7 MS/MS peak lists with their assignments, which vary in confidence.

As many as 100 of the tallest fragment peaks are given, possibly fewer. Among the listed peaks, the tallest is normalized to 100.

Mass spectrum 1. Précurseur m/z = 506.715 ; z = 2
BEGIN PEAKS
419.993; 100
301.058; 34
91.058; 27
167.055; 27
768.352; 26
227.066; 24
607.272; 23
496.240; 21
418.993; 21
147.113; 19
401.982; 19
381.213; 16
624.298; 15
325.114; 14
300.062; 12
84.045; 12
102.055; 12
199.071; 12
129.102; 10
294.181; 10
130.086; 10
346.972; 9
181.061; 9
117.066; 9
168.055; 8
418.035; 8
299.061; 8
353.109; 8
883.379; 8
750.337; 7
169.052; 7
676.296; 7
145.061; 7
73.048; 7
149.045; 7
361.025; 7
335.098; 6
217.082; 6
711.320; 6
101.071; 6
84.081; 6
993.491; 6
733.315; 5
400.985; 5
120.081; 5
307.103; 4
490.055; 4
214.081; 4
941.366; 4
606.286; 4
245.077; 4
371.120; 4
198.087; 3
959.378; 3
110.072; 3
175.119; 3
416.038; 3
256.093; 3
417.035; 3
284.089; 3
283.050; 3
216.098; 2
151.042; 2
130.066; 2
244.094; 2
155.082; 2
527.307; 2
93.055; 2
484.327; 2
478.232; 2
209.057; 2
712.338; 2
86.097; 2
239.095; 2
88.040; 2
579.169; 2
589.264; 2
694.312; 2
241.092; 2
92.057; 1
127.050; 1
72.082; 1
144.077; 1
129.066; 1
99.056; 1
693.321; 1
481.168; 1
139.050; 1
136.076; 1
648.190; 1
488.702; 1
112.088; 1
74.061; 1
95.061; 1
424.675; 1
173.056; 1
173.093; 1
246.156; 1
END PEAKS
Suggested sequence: EDGSQDSFK
ID confidence: 99%
Mods: none | Bond coverage: 7 of 8 | Taxon: Pseudomonas aeruginosa | Measured neutral mass: 1011.415 Da
Identified fragments: 84.045 imm. E-H2O; 84.081 imm. K-NH3; 88.040 imm. D; 101.071 imm. Q; 102.055 a(1); 120.081 imm. F; 129.102 y(1)-H2O; 130.086 y(1)-NH3; 147.113 y(1); 217.082 a(2); 227.066 b(2)-H2O; 245.077 b(2); 284.089 b(3)-H2O; 294.181 y(2); 371.120 b(4)-H2O; 381.213 y(3); 478.232 y(4)-H2O; 496.240 y(4); 606.286 y(5)-H2O; 607.272 y(5)-NH3; 624.298 y(5); 693.321 y(6)-H2O; 750.337 y(7)-H2O; 768.352 y(7); 883.379 y(8)

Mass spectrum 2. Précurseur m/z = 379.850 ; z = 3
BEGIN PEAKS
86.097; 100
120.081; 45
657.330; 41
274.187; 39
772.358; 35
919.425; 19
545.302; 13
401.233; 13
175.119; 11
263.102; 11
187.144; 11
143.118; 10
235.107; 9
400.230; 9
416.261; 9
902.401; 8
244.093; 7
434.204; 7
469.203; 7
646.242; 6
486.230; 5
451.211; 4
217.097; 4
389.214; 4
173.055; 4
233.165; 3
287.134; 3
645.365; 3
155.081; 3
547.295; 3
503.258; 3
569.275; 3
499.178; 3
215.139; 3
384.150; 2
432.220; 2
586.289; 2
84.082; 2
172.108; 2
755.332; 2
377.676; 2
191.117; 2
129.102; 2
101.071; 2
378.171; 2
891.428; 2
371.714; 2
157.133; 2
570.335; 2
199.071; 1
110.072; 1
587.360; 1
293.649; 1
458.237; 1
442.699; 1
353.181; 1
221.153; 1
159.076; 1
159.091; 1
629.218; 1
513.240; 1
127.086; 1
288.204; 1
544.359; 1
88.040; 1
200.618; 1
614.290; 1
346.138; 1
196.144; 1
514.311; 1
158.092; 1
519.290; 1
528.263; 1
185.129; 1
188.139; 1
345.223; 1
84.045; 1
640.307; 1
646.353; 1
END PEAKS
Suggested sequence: ADGC[+57.0215]LEFLGR
ID confidence: 65%
Measured neutral mass: 1136.528 Da
Identified fragments: 84.045 imm. E-H2O; 86.097 imm. L/I; 88.040 imm. D; 120.081 imm. F; 158.092 y(1)-NH3; 159.076 a(2); 175.119 y(1); 244.093 b(3); 345.223 y(3); 569.275 precursor^2; 646.242 b(6)

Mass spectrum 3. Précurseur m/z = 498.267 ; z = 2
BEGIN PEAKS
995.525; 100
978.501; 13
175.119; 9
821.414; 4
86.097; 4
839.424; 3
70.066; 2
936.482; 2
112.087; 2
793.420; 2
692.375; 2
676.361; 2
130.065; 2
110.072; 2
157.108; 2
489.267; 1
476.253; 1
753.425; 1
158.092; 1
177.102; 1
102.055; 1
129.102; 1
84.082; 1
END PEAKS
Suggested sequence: RYSLTAER
ID confidence: 99%
Mods: none | Bond coverage: 4 of 7 | Measured neutral mass: 994.519 Da
Identified fragments: 86.097 imm. L/I; 102.055 imm. E; 112.087 imm. R-NH3; 157.108 y(1)-H2O; 158.092 y(1)-NH3; 175.119 y(1); 676.361 y(6); 692.375 b(6); 793.420 a(7); 821.414 b(7); 839.424 y(7); 995.525 precursor

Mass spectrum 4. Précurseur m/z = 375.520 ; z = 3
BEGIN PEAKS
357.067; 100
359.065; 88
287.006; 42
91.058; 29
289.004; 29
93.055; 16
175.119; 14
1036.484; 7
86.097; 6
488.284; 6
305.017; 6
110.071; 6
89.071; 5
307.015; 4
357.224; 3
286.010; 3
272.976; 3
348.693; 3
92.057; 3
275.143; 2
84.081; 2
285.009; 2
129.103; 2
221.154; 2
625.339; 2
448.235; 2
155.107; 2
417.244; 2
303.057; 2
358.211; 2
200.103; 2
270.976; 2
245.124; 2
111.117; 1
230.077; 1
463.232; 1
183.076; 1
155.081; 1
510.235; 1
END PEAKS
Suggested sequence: AQNDAHALER
ID confidence: 90%
Mods: none | Bond coverage: 6 of 9 | Measured neutral mass: 1123.538 Da
Identified fragments: 86.097 imm. L/I; 110.071 imm. H; 175.119 y(1); 183.076 b(2)-NH3; 200.103 b(2); 348.693 y(6)^2; 417.244 y(3); 463.232 y(8)^2; 488.284 y(4); 625.339 y(5); 1036.484 y(9)-NH3

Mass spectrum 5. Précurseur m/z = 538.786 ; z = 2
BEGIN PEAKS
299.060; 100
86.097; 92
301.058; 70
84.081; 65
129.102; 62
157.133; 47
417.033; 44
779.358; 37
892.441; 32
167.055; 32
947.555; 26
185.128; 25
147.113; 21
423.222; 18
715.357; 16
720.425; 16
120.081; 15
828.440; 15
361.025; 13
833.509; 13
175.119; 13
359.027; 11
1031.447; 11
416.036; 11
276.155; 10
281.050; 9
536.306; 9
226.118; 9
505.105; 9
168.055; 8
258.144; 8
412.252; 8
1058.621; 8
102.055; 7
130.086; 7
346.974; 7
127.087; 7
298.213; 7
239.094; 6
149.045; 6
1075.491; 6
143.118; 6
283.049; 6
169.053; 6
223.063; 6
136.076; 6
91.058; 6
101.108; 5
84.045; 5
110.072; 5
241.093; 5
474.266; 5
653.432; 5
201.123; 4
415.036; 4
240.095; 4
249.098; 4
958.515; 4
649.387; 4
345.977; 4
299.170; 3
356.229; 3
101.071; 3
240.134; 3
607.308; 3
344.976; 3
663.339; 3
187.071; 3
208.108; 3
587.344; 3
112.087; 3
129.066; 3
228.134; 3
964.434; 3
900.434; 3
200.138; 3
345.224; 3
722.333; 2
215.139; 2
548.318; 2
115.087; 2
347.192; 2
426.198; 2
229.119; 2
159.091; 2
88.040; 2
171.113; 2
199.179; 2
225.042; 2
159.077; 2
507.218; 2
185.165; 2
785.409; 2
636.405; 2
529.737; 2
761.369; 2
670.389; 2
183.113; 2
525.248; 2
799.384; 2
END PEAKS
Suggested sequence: ALLGDM[+15.9949]LAEK
ID confidence: 99%
Mods: oxidation on M6 | Bond coverage: 7 of 9 | Taxon: Pseudomonas aeruginosa | Measured neutral mass: 1075.557 Da
Identified fragments: 84.045 imm. E-H2O; 84.081 imm. K-NH3; 86.097 imm. L/I; 88.040 imm. D; 101.108 imm. K; 102.055 imm. E; 129.102 y(1)-H2O; 130.086 y(1)-NH3; 147.113 y(1); 157.133 a(2); 185.128 b(2); 258.144 y(2)-H2O; 276.155 y(2); 298.213 b(3); 347.192 y(3); 607.308 y(5); 715.357 y(7)-CH4SO; 722.333 y(6); 779.358 y(7); 828.440 y(8)-CH4SO; 892.441 y(8)

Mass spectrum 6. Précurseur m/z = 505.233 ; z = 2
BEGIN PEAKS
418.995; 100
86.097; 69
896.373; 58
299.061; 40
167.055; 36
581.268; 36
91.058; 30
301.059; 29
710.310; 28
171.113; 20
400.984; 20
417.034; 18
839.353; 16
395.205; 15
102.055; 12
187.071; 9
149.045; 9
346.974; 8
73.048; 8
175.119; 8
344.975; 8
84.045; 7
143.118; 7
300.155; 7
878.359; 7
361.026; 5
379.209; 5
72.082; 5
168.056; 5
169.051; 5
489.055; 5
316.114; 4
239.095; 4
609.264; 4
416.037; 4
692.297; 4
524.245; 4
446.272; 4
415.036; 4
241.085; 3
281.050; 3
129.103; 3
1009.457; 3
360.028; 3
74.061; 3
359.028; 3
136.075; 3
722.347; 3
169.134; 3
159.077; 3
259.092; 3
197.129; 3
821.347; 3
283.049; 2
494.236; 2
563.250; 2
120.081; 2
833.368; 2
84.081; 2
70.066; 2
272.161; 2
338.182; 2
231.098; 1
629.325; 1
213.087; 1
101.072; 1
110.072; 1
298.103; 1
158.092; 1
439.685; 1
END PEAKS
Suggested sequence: LGEEGEGYR
ID confidence: 99%
Mods: none | Bond coverage: 8 of 8 | Measured neutral mass: 1008.451 Da
Identified fragments: 84.045 imm. E-H2O; 86.097 imm. L/I; 102.055 imm. E; 136.075 imm. Y; 143.118 a(2); 158.092 y(1)-NH3; 171.113 b(2); 175.119 y(1); 272.161 a(3); 298.103 internal GEE-H2O; 300.155 b(3); 316.114 internal GEE; 338.182 y(2); 395.205 y(3); 439.685 y(8)-H2O^2; 524.245 y(4); 581.268 y(5); 692.297 y(6)-H2O; 710.310 y(6); 821.347 y(7)-H2O; 839.353 y(7); 878.359 y(8)-H2O; 896.373 y(8); 1009.457 precursor

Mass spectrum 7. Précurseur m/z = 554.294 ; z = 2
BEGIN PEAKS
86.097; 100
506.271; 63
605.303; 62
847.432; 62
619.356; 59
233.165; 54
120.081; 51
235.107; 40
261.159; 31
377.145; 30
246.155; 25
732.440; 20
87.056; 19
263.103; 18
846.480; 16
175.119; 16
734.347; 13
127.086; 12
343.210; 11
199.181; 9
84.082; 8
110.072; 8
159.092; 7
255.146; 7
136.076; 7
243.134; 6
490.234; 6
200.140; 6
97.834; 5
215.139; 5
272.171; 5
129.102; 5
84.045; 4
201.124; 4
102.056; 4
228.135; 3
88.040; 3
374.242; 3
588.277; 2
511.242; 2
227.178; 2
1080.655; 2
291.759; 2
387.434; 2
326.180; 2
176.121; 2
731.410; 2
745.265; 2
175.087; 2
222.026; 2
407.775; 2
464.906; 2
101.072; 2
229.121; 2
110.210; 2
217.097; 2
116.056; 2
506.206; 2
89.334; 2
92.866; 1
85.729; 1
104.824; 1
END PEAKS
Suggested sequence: FILEPFDAR
ID confidence: 98%
Mods: none | Bond coverage: 5 of 8 | Measured neutral mass: 1106.573 Da
Identified fragments: 84.045 imm. E-H2O; 86.097 imm. L/I; 88.040 imm. D; 102.056 imm. E; 120.081 imm. F; 175.119 y(1); 176.121 y(1) iso1; 215.139 internal LE-CO; 233.165 a(2); 235.107 internal FD-CO; 243.134 internal LE; 246.155 y(2); 261.159 b(2); 263.103 internal FD; 374.242 b(3); 490.234 y(4)-H2O; 588.277 y(5)-NH3; 605.303 y(5); 734.347 y(6); 847.432 y(7)

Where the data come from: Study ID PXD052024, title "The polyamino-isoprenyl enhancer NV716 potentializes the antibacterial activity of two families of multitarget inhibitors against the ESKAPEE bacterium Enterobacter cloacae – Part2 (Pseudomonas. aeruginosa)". Sample from Pseudomonas aeruginosa BWHPSA046. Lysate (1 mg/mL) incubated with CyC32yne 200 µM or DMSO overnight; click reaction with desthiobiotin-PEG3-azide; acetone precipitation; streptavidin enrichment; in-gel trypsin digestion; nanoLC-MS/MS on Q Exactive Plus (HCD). Proteolysis: trypsin. Instrument of acquisition: Q Exactive Plus. The peak lists were processed by MaxQuant, which moves fragments of known charge to their 1+ m/z.